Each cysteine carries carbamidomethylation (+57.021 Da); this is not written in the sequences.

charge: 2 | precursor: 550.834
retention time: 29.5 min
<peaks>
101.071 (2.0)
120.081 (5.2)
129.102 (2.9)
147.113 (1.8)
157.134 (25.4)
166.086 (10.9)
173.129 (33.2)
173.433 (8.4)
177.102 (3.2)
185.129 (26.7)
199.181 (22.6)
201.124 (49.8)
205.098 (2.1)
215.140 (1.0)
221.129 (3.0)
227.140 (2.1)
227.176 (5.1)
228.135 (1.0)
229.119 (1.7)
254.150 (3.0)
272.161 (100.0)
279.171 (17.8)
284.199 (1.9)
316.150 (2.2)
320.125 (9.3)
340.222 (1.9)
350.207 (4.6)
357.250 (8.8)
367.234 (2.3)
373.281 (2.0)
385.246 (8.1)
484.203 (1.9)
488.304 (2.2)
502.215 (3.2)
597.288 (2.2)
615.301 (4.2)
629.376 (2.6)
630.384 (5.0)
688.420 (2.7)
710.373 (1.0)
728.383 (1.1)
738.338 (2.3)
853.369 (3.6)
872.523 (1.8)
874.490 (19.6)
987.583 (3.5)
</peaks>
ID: IIGESLDLIK (confidence 90%)
Modifications: none
Chemical formula: C50H89N11O16
Calculated monoisotopic mass: 1099.6489 Da
Bond coverage: 7 of 9
Measured neutral mass: 1099.653 Da
Peaks accounted for:
ion	m/z
y1-H2O	129.102
y1	147.113
a2	199.181
b2	227.176
b3	284.199
y3	373.281
y4	488.304
y6	688.420
b7-H2O	710.373
b7	728.383
y8	874.490
y9	987.583

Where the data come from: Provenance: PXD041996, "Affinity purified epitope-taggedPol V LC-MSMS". Organism of origin: Arabidopsis thaliana. Anti-FLAG affinity purification of Pol V from T87 cells, anion exchange, filter-aided urea/IAA processing, trypsin digestion; C18 nanoLC 60 min gradient, Q Exactive data-dependent top 10 HCD. Sample conditions: strain: T87 cell line; material: cultured cells; genotype: stably expressing 3xFLAG-10xHis-NRPE1 and GFP; extract: anti-FLAG affinity purified Pol V complex; medium: JPL3 medium. Proteins were cut into peptides with trypsin. Fragmentation: HCD; instrument: Q Exactive.